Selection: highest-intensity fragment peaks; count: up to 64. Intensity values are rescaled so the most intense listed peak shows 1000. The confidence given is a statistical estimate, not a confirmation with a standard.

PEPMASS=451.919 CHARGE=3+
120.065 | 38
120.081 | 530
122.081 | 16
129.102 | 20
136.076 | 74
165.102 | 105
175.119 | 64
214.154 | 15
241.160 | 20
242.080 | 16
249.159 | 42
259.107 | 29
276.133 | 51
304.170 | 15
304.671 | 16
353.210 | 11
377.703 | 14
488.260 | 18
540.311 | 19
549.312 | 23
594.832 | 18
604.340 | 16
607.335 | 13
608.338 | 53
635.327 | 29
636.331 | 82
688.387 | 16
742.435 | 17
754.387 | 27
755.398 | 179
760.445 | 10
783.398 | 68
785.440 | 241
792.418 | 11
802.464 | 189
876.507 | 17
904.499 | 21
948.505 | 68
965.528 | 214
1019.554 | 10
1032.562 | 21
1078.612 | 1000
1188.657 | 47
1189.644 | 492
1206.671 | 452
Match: FQLYPRNFLR, 99%
Molecular formula: C65H96N18O14; Calculated monoisotopic mass: 1352.7353 Da; Share of listed intensity explained: 78%; Bonds covered: 7 of 9; From protein: Large ribosomal subunit protein mL41 (MRPL41, Q8IXM3); Protein positions: 128-137; Observed mass: 1352.735 Da; Order not shown by the fragments: N7-L9
Peak assignments:
120.065 | 38 n/a
120.081 | 530 F immonium
122.081 | 16 n/a
129.102 | 20 n/a
136.076 | 74 Y immonium
165.102 | 105 n/a
175.119 | 64 y1
214.154 | 15 n/a
241.160 | 20 n/a
242.080 | 16 n/a
249.159 | 42 n/a
259.107 | 29 b2-NH3
276.133 | 51 b2
304.170 | 15 n/a
304.671 | 16 n/a
353.210 | 11 y5++
377.703 | 14 n/a
488.260 | 18 n/a
540.311 | 19 n/a
549.312 | 23 y4
594.832 | 18 n/a
604.340 | 16 n/a
607.335 | 13 n/a
608.338 | 53 n/a
635.327 | 29 n/a
636.331 | 82 n/a
688.387 | 16 y5-NH3
742.435 | 17 n/a
754.387 | 27 n/a
755.398 | 179 n/a
760.445 | 10 n/a
783.398 | 68 n/a
785.440 | 241 y6-NH3
792.418 | 11 n/a
802.464 | 189 y6
876.507 | 17 n/a
904.499 | 21 n/a
948.505 | 68 y7-NH3
965.528 | 214 y7
1019.554 | 10 n/a
1032.562 | 21 n/a
1078.612 | 1000 y8
1188.657 | 47 n/a
1189.644 | 492 y9-NH3
1206.671 | 452 y9

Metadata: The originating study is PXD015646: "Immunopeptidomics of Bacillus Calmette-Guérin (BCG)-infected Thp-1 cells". Conditions of this sample: organism: Homo sapiens infected with Mycobacterium bovis BCG; strain: THP-1; material: macrophage-like cells (PMA-differentiated); treatment: infection with BCG-GFP; extract: HLA class I-bound peptides (W6/32 immunoprecipitation); fraction: pooled odd HPLC fractions. No digest: the peptides were measured without adding a protease. The mass spectrometer was Orbitrap Fusion Lumos.